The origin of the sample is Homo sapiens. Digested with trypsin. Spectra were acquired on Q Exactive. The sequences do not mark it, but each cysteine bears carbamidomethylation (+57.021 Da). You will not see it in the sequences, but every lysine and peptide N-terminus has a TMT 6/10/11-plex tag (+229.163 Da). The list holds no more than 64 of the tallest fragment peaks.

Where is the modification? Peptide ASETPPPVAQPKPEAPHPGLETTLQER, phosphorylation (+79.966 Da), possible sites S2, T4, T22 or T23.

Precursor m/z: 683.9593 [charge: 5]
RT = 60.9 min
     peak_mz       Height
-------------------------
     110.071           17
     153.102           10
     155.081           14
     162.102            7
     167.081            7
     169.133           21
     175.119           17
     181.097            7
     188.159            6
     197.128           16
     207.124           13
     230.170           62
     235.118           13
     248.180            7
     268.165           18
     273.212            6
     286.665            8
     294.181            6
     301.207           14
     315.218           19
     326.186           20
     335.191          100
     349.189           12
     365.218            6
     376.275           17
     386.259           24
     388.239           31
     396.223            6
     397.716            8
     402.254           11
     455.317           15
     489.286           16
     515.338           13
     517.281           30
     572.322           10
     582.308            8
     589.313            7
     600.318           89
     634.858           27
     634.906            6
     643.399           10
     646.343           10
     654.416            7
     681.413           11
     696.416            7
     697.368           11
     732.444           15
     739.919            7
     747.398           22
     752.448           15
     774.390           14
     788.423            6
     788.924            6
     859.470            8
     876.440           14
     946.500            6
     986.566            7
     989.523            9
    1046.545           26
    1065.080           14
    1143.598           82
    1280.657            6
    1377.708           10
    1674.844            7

The modified residue is T4: ASET[+79.9663]PPPVAQPKPEAPHPGLETTLQER. b2 at 388.239 and b3 at 517.281: consistent with T4, not with S2. With the modification on T4 there is a fit to y6 at 747.398, y9 at 1046.545 and y10 at 1143.598; with it on T22 there is not. Ion evidence (y6 at 747.398, y9 at 1046.545 and y10 at 1143.598) fits T4, not T23.

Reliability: firm, 99%
Fragment annotation: {"175.119": "y1", "747.398": "y6", "876.440": "y7", "989.523": "y8", "1046.545": "y9", "1143.598": "y10", "1280.657": "y11", "1377.708": "y12", "1674.844": "y15", "1065.080": "y17++", "301.207": "b1", "388.239": "b2", "517.281": "b3", "600.318": "b4-H3PO4", "697.368": "b5-H3PO4", "273.212": "a1", "489.286": "a3", "155.081": "int(PG)", "169.133": "int(PV-CO)", "197.128": "int(PV)", "207.124": "int(PH-CO)", "235.118": "int(PH)", "268.165": "int(PVA)", "294.181": "int(PPV)", "365.218": "int(PPVA)", "396.223": "int(PVAQ)", "455.317": "int(PK)", "654.416": "int(AQPK)", "681.413": "int(PKPE)", "752.448": "int(PKPEA)", "110.071": "Imm-H", "230.170": "cleaved tag"}